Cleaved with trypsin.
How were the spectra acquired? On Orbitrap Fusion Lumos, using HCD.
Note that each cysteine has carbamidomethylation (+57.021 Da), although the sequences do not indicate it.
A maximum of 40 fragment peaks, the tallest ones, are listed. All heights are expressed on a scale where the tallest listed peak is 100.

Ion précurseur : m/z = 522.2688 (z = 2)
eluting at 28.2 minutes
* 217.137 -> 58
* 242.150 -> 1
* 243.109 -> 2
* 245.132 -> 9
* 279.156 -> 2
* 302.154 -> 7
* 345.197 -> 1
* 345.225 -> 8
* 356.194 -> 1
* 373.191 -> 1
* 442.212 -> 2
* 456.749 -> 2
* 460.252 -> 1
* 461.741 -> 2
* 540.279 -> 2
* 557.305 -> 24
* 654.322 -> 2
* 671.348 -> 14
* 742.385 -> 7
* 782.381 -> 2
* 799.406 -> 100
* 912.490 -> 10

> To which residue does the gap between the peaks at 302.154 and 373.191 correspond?
The interval measures 71.037 and matches alanine (A), residue mass 71.037.

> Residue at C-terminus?
Arginine (R).

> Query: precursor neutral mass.
Applying (m/z − 1.00728) × 2 yields 1042.523 Da.

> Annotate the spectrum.
y3 (345.225); y4 (460.252); y5 (557.305); y5(2+) (279.156); y6 (671.348); y7 (742.385); y8 (799.406); y9 (912.490); y9(2+) (456.749); b2 (245.132); b3 (302.154); b4 (373.191); y5-NH3 (540.279); y6-NH3 (654.322); y8-NH3 (782.381); a2 (217.137); a4 (345.197); int. IGA (242.150); int. GAN (243.109); int. IGAN (356.194)

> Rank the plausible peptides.
MIGANPDAVR, 99%

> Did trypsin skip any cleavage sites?
It has none.

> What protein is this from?
ATP synthase f chain-like protein (CTHT_0039330, G0S3Y6, Chaetomium thermophilum), residues 22 to 31.

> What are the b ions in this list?
b2, b3 and b4.

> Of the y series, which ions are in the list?
y3, y4, y5, y6, y7, y8 and y9.